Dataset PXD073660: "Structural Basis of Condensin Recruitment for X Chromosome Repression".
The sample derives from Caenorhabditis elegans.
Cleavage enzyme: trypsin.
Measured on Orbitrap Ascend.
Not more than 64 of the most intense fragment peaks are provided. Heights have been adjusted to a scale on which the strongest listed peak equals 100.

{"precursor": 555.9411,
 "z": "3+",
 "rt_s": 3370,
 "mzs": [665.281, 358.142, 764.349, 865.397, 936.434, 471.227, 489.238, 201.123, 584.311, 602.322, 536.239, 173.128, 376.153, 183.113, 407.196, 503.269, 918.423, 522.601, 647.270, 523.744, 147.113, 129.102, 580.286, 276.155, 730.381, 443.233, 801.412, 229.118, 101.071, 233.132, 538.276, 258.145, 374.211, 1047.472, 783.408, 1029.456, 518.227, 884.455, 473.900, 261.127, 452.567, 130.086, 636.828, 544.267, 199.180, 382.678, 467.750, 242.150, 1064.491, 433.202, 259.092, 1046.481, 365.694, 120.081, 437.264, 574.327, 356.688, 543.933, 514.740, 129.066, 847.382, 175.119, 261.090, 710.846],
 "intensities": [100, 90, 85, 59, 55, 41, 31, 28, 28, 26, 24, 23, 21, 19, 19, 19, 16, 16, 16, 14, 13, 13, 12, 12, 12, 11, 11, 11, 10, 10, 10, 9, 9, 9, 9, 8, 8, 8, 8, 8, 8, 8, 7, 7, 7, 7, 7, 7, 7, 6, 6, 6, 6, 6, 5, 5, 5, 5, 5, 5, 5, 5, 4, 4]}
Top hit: EVM(ox)LLQATVEEMEK
Reliability: very strong
Modified residues: oxidation on M3
Elemental formula: C70H120N16O26S2
Monoisotopic mass: 1664.8001 Da
Precursor mass error: +0.8 ppm
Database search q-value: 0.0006
From protein: Mitotic chromosome and X-chromosome-associated protein mix-1 (mix-1, Q09591)
Position in protein: 833-846
Species: Caenorhabditis elegans
Residues whose order the peaks leave open: E1-V2
Assignments: y1 = 147.113, y2 = 276.155, y3 = 407.196, y4 = 536.239, y5 = 665.281, y6 = 764.349, y6^2+ = 382.678, y7 = 865.397, y7^2+ = 433.202, y8 = 936.434, y9 = 1064.491, b2 = 229.118, b3 = 376.153, b4 = 489.238, b5 = 602.322, b6 = 730.381, b7 = 801.412, y1-H2O = 129.102, y1-NH3 = 130.086, y2-H2O = 258.145, y4-H2O = 518.227, y5-H2O = 647.270, y7-H2O = 847.382, y8-H2O = 918.423, y9-H2O = 1046.481, y9-NH3 = 1047.472, y9-H2O^2+ = 523.744, y10-H2O^2+ = 580.286, y11-H2O^2+ = 636.828, b3-H2O = 358.142, b4-H2O = 471.227, b5-H2O = 584.311, b7-H2O = 783.408, b8-H2O = 884.455, a2 = 201.123, a5 = 574.327, int(M(ox)L-CO) = 233.132, int(LQ) = 242.150, int(EE) = 259.092, int(EM) = 261.090, int(M(ox)L) = 261.127, int(M(ox)LL) = 374.211, immonium Q = 101.071